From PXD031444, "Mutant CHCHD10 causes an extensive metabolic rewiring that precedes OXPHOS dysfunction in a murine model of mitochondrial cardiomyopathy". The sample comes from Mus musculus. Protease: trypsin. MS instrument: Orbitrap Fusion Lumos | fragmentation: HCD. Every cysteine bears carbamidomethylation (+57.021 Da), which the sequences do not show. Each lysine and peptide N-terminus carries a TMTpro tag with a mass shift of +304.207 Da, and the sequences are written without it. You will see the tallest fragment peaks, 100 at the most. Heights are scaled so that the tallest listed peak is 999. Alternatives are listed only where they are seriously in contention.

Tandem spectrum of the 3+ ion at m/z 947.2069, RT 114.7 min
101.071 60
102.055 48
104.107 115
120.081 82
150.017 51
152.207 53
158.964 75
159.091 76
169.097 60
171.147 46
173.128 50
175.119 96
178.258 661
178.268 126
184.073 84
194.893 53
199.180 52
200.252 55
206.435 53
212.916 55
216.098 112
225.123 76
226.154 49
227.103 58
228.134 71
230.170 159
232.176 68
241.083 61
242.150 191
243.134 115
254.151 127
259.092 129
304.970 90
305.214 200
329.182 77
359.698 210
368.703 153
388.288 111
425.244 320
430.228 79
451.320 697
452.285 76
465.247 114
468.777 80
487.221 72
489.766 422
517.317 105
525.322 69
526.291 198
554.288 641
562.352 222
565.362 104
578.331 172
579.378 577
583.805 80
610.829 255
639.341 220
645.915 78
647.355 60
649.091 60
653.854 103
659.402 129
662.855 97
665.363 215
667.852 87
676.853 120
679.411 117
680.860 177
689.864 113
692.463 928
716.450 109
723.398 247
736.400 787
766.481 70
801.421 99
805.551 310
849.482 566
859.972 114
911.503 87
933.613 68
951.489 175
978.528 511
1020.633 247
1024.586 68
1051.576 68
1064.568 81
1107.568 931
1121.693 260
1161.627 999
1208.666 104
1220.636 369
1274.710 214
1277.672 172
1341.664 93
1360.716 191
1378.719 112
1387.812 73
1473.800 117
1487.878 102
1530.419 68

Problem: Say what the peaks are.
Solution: 101.071 (imm(Q)) | 102.055 (imm(E)) | 216.098 (internal SQ) | 225.123 (internal LE-H2O) | 228.134 (internal QV) | 241.083 (internal EE-H2O) | 242.150 (internal LQ) | 243.134 (internal LE) | 259.092 (internal EE) | 305.214 (tag ion) | 329.182 (internal QVT) | 430.228 (internal TSQI) | 451.320 (y1) | 465.247 (b1) | 562.352 (y2-NH3) | 578.331 (b2) | 579.378 (y2) | 647.355 (b3-H2O) | 665.363 (b3) | 692.463 (y3) | 736.400 (b4) | 805.551 (y4) | 849.482 (b5) | 933.613 (y5) | 978.528 (b6) | 1020.633 (y6) | 1107.568 (b7) | 1121.693 (y7) | 1277.672 (b9) | 1360.716 (b10-H2O) | 1378.719 (b10) | 1473.800 (b11-H2O)

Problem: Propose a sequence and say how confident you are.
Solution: CLSALEELGTLQVTSQILQK (0.99)

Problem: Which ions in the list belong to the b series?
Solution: b1, b2, b3, b4, b5, b6, b7, b9 and b10.

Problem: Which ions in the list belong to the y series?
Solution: y1, y2, y3, y4, y5, y6 and y7.

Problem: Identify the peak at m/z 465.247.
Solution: Identity of m/z 465.247: b1 - the first residue (C), charge 1+.